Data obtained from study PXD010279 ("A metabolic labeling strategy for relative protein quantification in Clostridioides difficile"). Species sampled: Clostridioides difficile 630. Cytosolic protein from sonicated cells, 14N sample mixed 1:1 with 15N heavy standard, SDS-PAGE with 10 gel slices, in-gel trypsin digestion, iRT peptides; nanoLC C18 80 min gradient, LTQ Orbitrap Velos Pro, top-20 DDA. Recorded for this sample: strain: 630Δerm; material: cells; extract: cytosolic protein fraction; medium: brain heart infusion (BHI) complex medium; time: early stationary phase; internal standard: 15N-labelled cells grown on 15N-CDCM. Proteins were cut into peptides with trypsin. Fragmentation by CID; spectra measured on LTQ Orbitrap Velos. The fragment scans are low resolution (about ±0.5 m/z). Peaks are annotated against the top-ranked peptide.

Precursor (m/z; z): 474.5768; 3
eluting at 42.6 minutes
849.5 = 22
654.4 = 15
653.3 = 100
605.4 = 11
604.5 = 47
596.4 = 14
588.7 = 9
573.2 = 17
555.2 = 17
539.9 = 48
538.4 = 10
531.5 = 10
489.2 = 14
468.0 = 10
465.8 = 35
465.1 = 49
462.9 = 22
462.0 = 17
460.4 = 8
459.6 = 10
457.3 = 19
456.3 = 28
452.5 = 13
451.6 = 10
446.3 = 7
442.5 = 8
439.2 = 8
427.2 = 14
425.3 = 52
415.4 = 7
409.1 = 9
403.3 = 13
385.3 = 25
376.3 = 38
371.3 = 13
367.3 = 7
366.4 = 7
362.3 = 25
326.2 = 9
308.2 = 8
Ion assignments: 326.2 -> b3-H2O | 376.3 -> b7-H2O++ or y6++ | 385.3 -> b7++ | 425.3 -> y7++ | 427.2 -> b4-H2O | 439.2 -> y3 | 489.2 -> y8++ | 538.4 -> y4 | 539.9 -> y9++ | 555.2 -> b5-H2O | 573.2 -> b5 | 596.4 -> y10++ | 653.3 -> y5 | 654.4 -> y5 13C | 849.5 -> y7
Matches:
#1 ETITQPVDVEYK (0.99)
PTMs: none
Precursor error: -0.0 ppm
Intensity explained: 50%
Cleavages seen: 7 of 11
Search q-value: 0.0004
Observed mass: 1420.709 Da